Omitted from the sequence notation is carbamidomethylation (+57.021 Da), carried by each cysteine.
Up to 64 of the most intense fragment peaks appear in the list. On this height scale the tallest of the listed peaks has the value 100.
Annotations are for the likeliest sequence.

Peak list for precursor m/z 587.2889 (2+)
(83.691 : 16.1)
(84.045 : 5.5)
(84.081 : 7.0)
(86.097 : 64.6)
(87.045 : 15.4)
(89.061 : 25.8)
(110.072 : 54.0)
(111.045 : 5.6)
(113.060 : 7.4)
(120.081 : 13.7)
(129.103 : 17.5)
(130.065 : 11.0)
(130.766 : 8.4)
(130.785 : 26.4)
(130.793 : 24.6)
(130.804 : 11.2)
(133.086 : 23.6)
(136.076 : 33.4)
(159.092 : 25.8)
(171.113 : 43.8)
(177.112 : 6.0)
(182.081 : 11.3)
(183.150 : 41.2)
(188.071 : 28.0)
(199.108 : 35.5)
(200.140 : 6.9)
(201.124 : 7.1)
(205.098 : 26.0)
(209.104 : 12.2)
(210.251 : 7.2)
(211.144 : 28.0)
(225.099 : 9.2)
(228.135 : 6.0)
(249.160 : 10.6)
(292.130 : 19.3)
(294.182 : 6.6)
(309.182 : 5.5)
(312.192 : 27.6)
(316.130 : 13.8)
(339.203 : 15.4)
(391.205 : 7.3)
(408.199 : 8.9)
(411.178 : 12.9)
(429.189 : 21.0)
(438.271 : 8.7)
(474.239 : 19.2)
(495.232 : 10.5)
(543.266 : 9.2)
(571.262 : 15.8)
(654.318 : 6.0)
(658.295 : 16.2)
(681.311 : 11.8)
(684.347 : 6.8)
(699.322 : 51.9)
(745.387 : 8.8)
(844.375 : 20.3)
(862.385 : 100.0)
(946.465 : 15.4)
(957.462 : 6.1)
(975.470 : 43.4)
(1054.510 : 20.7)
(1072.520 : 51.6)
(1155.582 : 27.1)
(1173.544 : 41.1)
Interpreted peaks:
ion	m/z
y1	205.098
y2	292.130
y3	429.189
y6	699.322
y7	862.385
y8	975.470
y9	1072.520
b2	199.108
b3	312.192
b7	745.387
y3-H2O	411.178
y6-H2O	681.311
y7-H2O	844.375
y8-H2O	957.462
y9-H2O	1054.510
b3-H2O	294.182
a2	171.113
internal PL-CO	183.150
internal PL	211.144
internal HS	225.099
internal GNVH	408.199
immonium L/I	86.097
immonium H	110.072
immonium Y	136.076
immonium W	159.092
Call: TPLYGNVHSW
Reliability: 99%
Modifications: none | Theoretical neutral mass: 1172.5615 Da | Precursor error: +1.5 ppm | Explained intensity: 59% | Cleavages seen: 7 of 9 | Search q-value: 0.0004 | Observed mass: 1172.563 Da

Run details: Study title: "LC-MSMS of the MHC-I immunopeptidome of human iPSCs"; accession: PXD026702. Organism of origin: Homo sapiens. The study profiles MHC class I-presented peptides of human induced pluripotent stem cells to find pluripotency-associated peptides that could serve as shared tumor-specific antigens. Three iPSC lines were analysed either untreated or after interferon gamma treatment to raise MHC-I levels, each in two technical injections. The peptides under study were measured in the absence of a protease digestion step. The instrument used was Q Exactive HF.